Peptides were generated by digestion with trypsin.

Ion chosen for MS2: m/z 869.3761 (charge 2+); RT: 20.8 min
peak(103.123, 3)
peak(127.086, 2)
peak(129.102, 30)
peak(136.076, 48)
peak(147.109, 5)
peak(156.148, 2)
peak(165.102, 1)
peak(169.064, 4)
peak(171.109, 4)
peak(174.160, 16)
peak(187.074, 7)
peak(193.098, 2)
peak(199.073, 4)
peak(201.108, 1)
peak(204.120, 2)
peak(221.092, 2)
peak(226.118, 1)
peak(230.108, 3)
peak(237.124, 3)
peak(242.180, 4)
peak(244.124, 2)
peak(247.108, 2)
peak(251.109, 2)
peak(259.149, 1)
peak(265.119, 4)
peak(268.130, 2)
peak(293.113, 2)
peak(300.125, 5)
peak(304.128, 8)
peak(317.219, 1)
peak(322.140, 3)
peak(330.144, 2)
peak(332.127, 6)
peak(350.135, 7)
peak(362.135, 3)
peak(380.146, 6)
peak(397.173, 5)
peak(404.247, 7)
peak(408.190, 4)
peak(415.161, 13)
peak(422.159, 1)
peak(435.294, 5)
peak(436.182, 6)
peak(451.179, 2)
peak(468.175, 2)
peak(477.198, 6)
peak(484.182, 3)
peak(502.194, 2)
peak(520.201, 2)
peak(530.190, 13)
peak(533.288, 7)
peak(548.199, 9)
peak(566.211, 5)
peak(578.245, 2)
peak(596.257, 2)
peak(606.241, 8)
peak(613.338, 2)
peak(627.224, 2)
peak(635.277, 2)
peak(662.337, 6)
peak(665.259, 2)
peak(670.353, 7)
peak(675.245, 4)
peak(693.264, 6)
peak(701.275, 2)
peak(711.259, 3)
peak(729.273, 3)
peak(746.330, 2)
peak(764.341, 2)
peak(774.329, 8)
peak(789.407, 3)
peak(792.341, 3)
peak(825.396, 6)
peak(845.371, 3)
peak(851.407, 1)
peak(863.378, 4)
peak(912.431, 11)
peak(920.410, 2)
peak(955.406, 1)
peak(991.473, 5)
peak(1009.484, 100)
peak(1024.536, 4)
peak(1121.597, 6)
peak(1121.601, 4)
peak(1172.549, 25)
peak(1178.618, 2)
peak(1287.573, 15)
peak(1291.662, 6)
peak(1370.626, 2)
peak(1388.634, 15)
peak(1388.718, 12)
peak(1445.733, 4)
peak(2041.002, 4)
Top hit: EGYTDYPSYEESVAK
Reliability: 0.99
Mods: none; Theoretical neutral mass: 1736.7417 Da; Precursor error: -2.3 ppm; Explained intensity: 62%; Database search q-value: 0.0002; Observed mass: 1736.738 Da; Order not shown by the fragments: E1-G2, V13-K15
Peak annotations: 129.102 (y1-H2O), 136.076 (imm Y), 169.064 (b2-H2O), 187.074 (b2), 193.098 (int. GY-CO), 221.092 (int. GY), 237.124 (int. YT-CO), 247.108 (int. YT-H2O), 265.119 (int. YT), 293.113 (int. YE), 317.219 (y3), 322.140 (a3), 332.127 (b3-H2O), 350.135 (b3), 362.135 (int. YTD-H2O), 380.146 (int. YTD), 404.247 (y4), 422.159 (int. YEE), 451.179 (b4), 477.198 (int. TDYP), 533.288 (y5), 548.199 (b5-H2O), 566.211 (b5), 606.241 (int. PSYEE), 662.337 (y6), 701.275 (a6), 711.259 (b6-H2O), 729.273 (b6), 825.396 (y7), 912.431 (y8), 991.473 (y9-H2O), 1009.484 (y9), 1172.549 (y10), 1287.573 (y11), 1370.626 (y12-H2O), 1388.634 (y12)